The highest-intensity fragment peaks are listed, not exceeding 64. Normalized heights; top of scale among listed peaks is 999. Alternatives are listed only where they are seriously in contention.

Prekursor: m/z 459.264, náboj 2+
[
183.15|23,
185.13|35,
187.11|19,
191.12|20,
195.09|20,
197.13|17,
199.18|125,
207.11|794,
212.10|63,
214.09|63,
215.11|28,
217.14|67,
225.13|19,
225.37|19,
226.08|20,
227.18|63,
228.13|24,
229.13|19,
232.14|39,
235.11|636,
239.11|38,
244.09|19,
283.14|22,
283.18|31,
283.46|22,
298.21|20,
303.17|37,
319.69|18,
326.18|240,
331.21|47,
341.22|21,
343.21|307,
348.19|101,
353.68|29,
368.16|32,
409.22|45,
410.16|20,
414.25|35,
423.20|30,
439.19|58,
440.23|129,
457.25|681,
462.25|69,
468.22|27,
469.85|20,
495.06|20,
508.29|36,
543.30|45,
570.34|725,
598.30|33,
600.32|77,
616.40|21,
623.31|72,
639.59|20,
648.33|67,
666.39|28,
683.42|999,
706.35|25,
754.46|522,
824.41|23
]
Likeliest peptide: YALLNPAR
Estimated confidence: near certain
Mods: none | Monoisotopic mass: 916.5131 Da | Protein: Alcohol dehydrogenase, iron-containing (CT1152, Q8KDA2) | Position in protein: 296-303
Identified fragments:
- internal AL, 185.13
- internal LL-28, 199.18
- a_2, 207.11
- internal NP, 212.10
- internal LL, 227.18
- internal LN, 228.13
- y_4^2, 229.13
- b_2, 235.11
- internal NPA, 283.14
- internal ALL, 298.21
- y_3-17, 326.18
- internal LLN, 341.22
- y_3, 343.21
- b_3, 348.19
- y_4-17, 440.23
- y_4, 457.25
- y_5, 570.34
- y_6-17, 666.39
- y_6, 683.42
- y_7, 754.46

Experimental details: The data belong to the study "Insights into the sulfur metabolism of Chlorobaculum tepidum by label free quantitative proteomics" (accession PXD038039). In terms of species, the sample is from Chlorobaculum tepidum TLS. Conditions of this sample: material: whole cell lysate; time: 40 hours post incubation. Cleavage enzyme: trypsin. The data were collected using HCD fragmentation.